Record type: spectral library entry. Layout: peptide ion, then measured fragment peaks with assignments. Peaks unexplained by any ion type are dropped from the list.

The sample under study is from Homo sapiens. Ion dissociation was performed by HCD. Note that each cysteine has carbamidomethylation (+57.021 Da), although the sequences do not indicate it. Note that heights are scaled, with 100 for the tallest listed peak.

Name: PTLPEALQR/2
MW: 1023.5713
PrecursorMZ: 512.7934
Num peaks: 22
171.113 15 a2
175.119 5 y1
181.097 39 b2-H2O
199.108 22 b2
215.139 1 int TL
227.102 3 int PE
294.181 17 b3-H2O
298.138 2 int PEA
303.178 1 y2
312.191 4 b3
357.200 15 y6^2
411.223 2 int LPEA
413.743 3 y7^2
416.262 3 y3
487.298 14 y4
539.284 1 int PEALQ
598.333 1 y5-H2O
616.341 7 y5
696.370 3 y6-NH3
713.394 100 y6
826.480 23 y7
927.526 17 y8
Chance of being right: 0.99

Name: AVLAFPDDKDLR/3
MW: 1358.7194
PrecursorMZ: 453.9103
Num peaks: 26
120.080 49 imm(F)
143.117 59 a2
157.133 10 int LA-CO
158.091 3 y1-NH3
171.112 22 b2
175.118 18 y1
185.127 11 int LA
213.085 7 int PD
266.165 1 y4^2
271.176 6 y2-NH3
284.195 5 b3
288.201 100 y2
323.677 7 y5^2
328.112 3 int PDD
360.154 2 int FPD
403.226 5 y3
420.712 2 y7-H2O^2
429.716 38 y7^2
475.181 1 int FPDD
503.249 9 y8^2
531.322 16 y4
538.771 1 y9^2
571.232 12 int PDDKD
761.377 10 y6
858.427 40 y7
1005.500 3 y8
Chance of being right: 0.99

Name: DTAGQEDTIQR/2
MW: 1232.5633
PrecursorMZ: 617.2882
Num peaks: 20
129.066 18 int AG
175.119 74 y1
186.088 9 int GQ
189.087 33 a2
199.072 73 b2-H2O
215.139 36 int TI
217.082 49 b2
257.125 15 int AGQ
270.108 49 b3-H2O
303.178 17 y2
345.140 11 b4
416.265 10 y3
436.216 11 y7-H2O^2
517.309 39 y4
632.336 51 y5
761.380 100 y6
872.405 9 y7-NH3
889.434 31 y7
946.458 95 y8
1017.495 47 y9
Chance of being right: 0.99

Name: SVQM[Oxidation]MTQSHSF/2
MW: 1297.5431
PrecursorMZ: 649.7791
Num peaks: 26
110.072 28 imm(H)
120.081 22 imm(F)
159.113 100 a2
187.108 30 b2
225.098 22 int SH
253.118 10 y2
276.101 11 int QM[Oxidation]
315.166 21 b3
372.165 9 y3-H2O
390.177 26 y3
459.198 5 y4-H2O
462.202 10 b4
477.208 22 y4
547.724 39 y9-H2O^2
556.731 5 y9^2
587.256 12 y5-H2O
588.237 8 y5-NH3
605.266 14 y5
688.306 9 y6-H2O
706.318 42 y6
819.343 12 y7-H2O
837.351 33 y7
920.397 17 y8-CH4SO
984.388 20 y8
1095.426 18 y9-NH3
1112.450 13 y9
Chance of being right: 0.99

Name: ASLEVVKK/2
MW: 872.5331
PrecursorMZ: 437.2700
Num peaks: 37
129.102 38 y1-H2O
130.086 9 y1-NH3
131.081 33 a2
141.066 2 b2-H2O
147.112 19 y1
159.076 30 b2
173.128 23 int SL-CO
183.112 2 int SL-H2O
201.123 12 int SL
215.138 9 int LE-CO
228.170 14 int VK
229.116 2 int EV
237.176 1 y4^2
243.133 19 int LE
254.149 18 b3-H2O
257.196 7 y2-H2O
272.159 3 b3
275.207 28 y2
292.691 3 y5-H2O^2
328.184 2 int EVV
330.165 4 int SLE
342.201 14 int LEV
349.232 2 y6-H2O^2
358.238 41 y6^2
374.275 22 y3
401.201 11 b4
401.754 46 y7^2
428.267 14 parent-H2O^2
441.267 2 int LEVV
473.343 48 y4
482.257 7 b5-H2O
500.268 4 b5
584.371 15 y5-H2O
602.385 100 y5
715.468 69 y6
784.492 4 y7-H2O
802.495 31 y7
Chance of being right: 0.90